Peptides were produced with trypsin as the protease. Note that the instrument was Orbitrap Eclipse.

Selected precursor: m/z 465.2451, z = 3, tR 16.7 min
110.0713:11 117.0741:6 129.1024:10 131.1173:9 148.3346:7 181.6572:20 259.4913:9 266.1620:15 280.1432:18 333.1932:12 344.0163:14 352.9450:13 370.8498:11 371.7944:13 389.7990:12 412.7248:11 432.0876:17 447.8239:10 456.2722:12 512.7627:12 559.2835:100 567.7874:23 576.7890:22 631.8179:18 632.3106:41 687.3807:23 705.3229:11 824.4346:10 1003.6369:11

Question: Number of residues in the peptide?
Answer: Residues: 12.

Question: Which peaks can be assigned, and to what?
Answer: y3 = 333.19 | y5 = 559.28 | y5^2+ = 280.14 | y6 = 687.38 | y7 = 824.43 | y7^2+ = 412.72 | y9^2+ = 512.76 | y10^2+ = 576.79 | y10-H2O^2+ = 567.79 | y11-H2O^2+ = 631.82 | y11-NH3^2+ = 632.31 | internal HK = 266.16 | Imm-H = 110.07

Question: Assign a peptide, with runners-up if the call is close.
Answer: IQQAEHKPEGTR - 99%

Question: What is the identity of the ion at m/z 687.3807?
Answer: m/z 687.3807 represents y6, namely the last 6 residues (KPEGTR), charge 1+.

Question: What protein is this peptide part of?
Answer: GTPase HflX (hflX, O33230), residues 464 to 475.

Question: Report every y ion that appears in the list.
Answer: y3, y5, y6, y7, y9 and y10.

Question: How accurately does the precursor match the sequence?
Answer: Theory gives m/z 465.2443; the error is then +1.8 ppm.